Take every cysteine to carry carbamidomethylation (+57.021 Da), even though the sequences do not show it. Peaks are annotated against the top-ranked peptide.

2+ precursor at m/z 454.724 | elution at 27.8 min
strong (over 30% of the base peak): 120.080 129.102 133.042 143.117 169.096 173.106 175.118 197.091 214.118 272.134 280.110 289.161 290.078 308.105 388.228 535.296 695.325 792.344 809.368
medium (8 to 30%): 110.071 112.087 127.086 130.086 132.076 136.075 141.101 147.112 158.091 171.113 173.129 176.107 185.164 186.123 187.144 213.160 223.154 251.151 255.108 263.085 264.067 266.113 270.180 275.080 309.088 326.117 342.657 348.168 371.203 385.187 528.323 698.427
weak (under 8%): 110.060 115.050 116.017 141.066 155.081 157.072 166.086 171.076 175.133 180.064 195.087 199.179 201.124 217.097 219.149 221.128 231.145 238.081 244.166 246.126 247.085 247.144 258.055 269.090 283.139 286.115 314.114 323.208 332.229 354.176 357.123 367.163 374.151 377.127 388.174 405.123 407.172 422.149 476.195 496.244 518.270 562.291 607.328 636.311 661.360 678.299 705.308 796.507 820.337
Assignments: 112.087 -> R-NH3 immonium, 120.080 -> F immonium, 133.042 -> C(cam) immonium, 158.091 -> y1-NH3, 175.118 -> y1, 186.123 -> a2, 197.091 -> b2-NH3, 214.118 -> b2, 219.149 -> int FV-CO, 247.085 -> int NC-CO, 247.144 -> int FV, 272.134 -> y2-NH3, 275.080 -> int NC, 280.110 -> int CF-CO, 289.161 -> y2, 308.105 -> int CF, 348.168 -> y5++, 357.123 -> b3-NH3, 371.203 -> y3-NH3, 374.151 -> b3, 388.228 -> y3, 407.172 -> int CFV, 422.149 -> int NCF, 518.270 -> y4-NH3, 535.296 -> y4, 678.299 -> y5-NH3, 695.325 -> y5, 792.344 -> y6-NH3, 809.368 -> y6
ID: VNCFVNR
Assignment confidence: 99%
Formula: C38H61N13O11S; Share of listed intensity explained: 53%; Backbone bonds with an ion: 6 of 6; Precursor neutral mass: 907.433 Da

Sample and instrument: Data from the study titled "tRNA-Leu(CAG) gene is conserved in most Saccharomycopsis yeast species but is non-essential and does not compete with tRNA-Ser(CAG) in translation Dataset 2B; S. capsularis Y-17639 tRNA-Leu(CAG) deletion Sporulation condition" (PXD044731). Sampled organism(s): Saccharomycopsis capsularis. The study asks whether the conserved tRNA-Leu(CAG) gene in Saccharomycopsis yeasts, which translate CUG as serine, contributes to translation, particularly during sporulation. This dataset covers a tRNA-Leu(CAG) deletion strain of S. capsularis grown under sporulation conditions, analysed by shotgun proteomics to check how CUG codons are translated. Cells scraped from YM agar after 24 days; Preomics iST lysis, LysC/trypsin digestion, optional iST fractionation; C18 nanoLC (60 or 180 min gradient) on Q Exactive, data-dependent top-12 HCD. Conditions of this sample: strain: NRRL Y-17639; genotype: tRNA-Leu(CAG) deletion; material: cells; treatment: sporulation condition; medium: YM agar; time: 24 days at 25 °C. The digesting enzyme was trypsin. The peptide ions were fragmented by HCD; the mass spectrometer was Q Exactive.